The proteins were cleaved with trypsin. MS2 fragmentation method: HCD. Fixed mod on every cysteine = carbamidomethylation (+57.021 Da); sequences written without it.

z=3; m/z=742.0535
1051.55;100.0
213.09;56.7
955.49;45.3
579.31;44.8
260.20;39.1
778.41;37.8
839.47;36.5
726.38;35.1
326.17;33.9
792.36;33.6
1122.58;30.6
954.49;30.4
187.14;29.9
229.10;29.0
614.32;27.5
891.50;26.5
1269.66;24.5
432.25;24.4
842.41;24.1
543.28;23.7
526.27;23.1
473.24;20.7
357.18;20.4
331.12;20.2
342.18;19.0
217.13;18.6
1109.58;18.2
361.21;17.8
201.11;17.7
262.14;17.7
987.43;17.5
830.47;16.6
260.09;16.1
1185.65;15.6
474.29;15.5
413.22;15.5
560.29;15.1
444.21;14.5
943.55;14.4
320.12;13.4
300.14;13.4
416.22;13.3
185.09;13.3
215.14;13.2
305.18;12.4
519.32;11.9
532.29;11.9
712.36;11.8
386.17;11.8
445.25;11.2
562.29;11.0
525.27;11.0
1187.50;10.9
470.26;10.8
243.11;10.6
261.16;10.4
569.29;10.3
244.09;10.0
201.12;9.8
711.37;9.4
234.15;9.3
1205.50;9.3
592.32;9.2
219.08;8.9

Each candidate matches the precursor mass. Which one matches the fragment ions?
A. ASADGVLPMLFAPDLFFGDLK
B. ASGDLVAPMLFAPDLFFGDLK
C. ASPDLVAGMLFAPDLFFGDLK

The answer is B.

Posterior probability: 99%
Fragment assignments:
1051.55 → y9
213.09 → internal PD
955.49 → b10
579.31 → y5
260.20 → y2
839.47 → y7
726.38 → y6
326.17 → internal PDL
1122.58 → y10
954.49 → y8
229.10 → internal PM
614.32 → b7
1269.66 → y11
432.25 → y4
842.41 → b9
543.28 → b6
526.27 → y9++
473.24 → internal PDLF
331.12 → b4
342.18 → internal PML
201.11 → internal PM-CO
260.09 → internal SGD
413.22 → internal APML
560.29 → internal PMLFA
444.21 → b5
320.12 → internal FGD
300.14 → internal APM
416.22 → a5
562.29 → y5-NH3
525.27 → b6-H2O
261.16 → internal LF
711.37 → b8
Probable co-eluting peptide: SPNSPMEPFMSMIMQTLASK, 3+, precursor 743.02. Ions: b2 185.09, y2 234.15, y3 305.18, b4 386.17, y5 519.32, y7 778.41, y8 891.50, b9 987.43, b11 1205.50